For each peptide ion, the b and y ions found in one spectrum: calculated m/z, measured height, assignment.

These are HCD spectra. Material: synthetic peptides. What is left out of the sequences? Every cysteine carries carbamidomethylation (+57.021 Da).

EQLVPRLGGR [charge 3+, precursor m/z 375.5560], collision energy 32
175.119=6 <y1>
232.140=2 <y2>
258.108=2 <b2>
279.677=3 <y5²⁺>
289.162=3 <y3>
328.204=100 <y6²⁺>
377.738=32 <y7²⁺>
402.246=10 <y4>
434.280=43 <y8²⁺>
498.309=5 <y9²⁺>
567.314=1 <b5>
655.400=2 <y6>

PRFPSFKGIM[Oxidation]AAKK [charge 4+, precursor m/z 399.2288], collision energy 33
147.113=66 <y1>
201.118=18 <b3²⁺>
209.145=3 <y4²⁺>
249.645=4 <b4²⁺>
254.161=100 <b2>
275.208=24 <y2>
293.161=14 <b5²⁺>
339.204=3 <y6²⁺>
344.199=6 <b9³⁺>
346.245=16 <y3>
366.211=7 <y10³⁺>
367.715=9 <y7²⁺>
398.562=3 <y11³⁺>
401.230=79 <b3>
417.282=25 <y4>
430.742=6 <b7²⁺>
431.763=13 <y8²⁺>
459.253=25 <b8²⁺>
505.297=9 <y9²⁺>
515.795=13 <b9²⁺>
548.813=10 <y10²⁺>
564.317=10 <y5>
585.314=26 <b5>
589.313=3 <b10²⁺>
597.339=3 <y11²⁺>
677.401=3 <y6>
732.383=15 <b6>
734.423=22 <y7>
860.478=4 <b7>
862.518=5 <y8>

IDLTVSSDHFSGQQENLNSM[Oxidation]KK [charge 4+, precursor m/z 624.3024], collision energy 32
147.113=11 <y1>
229.118=100 <b2>
275.208=9 <y2>
342.202=8 <b3>
368.705=3 <y6²⁺>
422.243=5 <y3>
425.726=9 <y7²⁺>
443.250=5 <b4>
490.247=5 <y8²⁺>
509.275=14 <y4>
554.277=6 <y9²⁺>
555.267=3 <y14³⁺>
601.788=3 <b11²⁺>
622.620=4 <y16³⁺>
623.318=30 <y5>
630.299=6 <b12²⁺>
646.817=5 <y11²⁺>
651.630=15 <y17³⁺>
684.653=19 <y18³⁺>
690.333=9 <y12²⁺>
718.336=23 <y19³⁺>
736.402=16 <y6>
756.030=9 <y20³⁺>
763.867=8 <y13²⁺>
794.373=5 <y21³⁺>
832.396=14 <y14²⁺>
850.445=29 <y7>
889.910=4 <y15²⁺>
933.426=14 <y16²⁺>
936.442=16 <b17²⁺>
976.942=57 <y17²⁺>
979.488=16 <y8>
1026.476=27 <y18²⁺>
1077.000=22 <y19²⁺>
1107.546=6 <y9>
1379.658=5 <y12>
1387.649=3 <b13>